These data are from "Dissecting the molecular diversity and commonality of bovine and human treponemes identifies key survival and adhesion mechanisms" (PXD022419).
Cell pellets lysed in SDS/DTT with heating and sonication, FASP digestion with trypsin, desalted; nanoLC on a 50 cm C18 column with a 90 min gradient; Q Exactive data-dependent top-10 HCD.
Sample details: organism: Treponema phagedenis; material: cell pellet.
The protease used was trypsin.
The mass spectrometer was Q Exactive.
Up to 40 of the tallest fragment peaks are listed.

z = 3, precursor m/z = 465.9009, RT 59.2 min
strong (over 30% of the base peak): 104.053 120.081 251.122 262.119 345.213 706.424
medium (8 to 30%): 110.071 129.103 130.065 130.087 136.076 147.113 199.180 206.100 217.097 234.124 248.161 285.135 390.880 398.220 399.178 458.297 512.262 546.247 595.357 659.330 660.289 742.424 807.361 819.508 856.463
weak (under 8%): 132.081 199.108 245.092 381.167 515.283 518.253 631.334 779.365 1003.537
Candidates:
- MFNFNFHIPTK, very strong
Modifications: none; Theoretical neutral mass: 1394.6805 Da; Precursor mass error: +0.2 ppm; Residues the ladder does not order: M1-N3
What each peak is:
- 104.053: Imm-M
- 110.071: Imm-H
- 120.081: Imm-F
- 129.103: y1-18
- 130.087: y1-17
- 147.113: y1
- 199.108: PT internal
- 234.124: FN-28 internal
- 248.161: y2
- 251.122: a2
- 262.119: FN internal
- 285.135: FH internal
- 345.213: y3
- 398.220: FHI internal
- 399.178: NFH internal
- 458.297: y4
- 512.262: NFHI internal
- 546.247: FNFH internal
- 595.357: y5
- 742.424: y6
- 856.463: y7
- 1003.537: y8